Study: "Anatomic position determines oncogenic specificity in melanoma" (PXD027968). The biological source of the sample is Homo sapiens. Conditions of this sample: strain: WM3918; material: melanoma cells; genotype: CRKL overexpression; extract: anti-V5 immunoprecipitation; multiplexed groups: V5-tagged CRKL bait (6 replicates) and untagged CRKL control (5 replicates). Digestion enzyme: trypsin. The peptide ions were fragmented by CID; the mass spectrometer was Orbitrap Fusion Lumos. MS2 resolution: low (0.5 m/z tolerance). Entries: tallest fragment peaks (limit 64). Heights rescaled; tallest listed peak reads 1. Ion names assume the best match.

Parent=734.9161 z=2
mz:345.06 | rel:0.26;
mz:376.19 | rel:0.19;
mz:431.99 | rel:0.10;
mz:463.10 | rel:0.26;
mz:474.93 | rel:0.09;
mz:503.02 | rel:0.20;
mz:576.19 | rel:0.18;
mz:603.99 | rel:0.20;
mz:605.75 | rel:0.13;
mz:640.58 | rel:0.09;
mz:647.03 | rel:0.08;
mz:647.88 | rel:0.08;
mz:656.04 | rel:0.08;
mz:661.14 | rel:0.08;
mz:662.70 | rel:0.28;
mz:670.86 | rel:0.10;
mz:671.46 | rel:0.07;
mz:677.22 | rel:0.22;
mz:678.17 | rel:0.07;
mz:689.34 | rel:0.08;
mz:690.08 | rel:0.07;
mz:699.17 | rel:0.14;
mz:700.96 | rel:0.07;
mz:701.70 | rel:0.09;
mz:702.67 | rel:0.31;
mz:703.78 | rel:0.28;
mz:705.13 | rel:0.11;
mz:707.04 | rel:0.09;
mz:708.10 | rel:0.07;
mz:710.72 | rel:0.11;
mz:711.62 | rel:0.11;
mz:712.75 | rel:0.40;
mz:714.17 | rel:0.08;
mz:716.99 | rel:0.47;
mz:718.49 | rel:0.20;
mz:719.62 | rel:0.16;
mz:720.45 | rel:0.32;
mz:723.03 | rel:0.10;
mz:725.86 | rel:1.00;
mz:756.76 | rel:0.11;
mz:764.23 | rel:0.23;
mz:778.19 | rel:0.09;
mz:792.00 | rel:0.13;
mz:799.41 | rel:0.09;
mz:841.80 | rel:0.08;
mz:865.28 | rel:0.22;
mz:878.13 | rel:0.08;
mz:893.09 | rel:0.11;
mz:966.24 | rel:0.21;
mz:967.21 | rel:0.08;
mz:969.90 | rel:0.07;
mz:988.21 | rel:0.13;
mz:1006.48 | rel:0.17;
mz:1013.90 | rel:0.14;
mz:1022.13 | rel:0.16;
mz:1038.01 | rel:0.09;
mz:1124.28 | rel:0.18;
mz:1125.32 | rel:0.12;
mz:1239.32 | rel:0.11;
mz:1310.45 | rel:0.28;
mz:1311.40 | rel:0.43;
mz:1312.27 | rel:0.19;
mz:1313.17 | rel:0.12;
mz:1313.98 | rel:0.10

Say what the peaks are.
376.19 y1+ | 463.10 y2+ | 576.19 y3+ | 677.22 y4+ | 764.23 y5+ | 865.28 y6+ | 966.24 y7+ | 1124.28 y9+ | 345.06 b1+ | 431.99 b2+ | 503.02 b3+ | 603.99 b4+ | 705.13 b5+ | 792.00 b6+ | 893.09 b7+ | 1006.48 b8+ | 988.21 b8-H2O+ | 725.86 precursor-H2O++ | 678.17 y4+ M+1 | 967.21 y7+ M+1 | 1125.32 y9+ M+1

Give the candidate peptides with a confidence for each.
[TMT6plex]-DSATTSTLSK[TMT6plex]
Match confidence: 99%

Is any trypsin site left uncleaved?
Count: 0.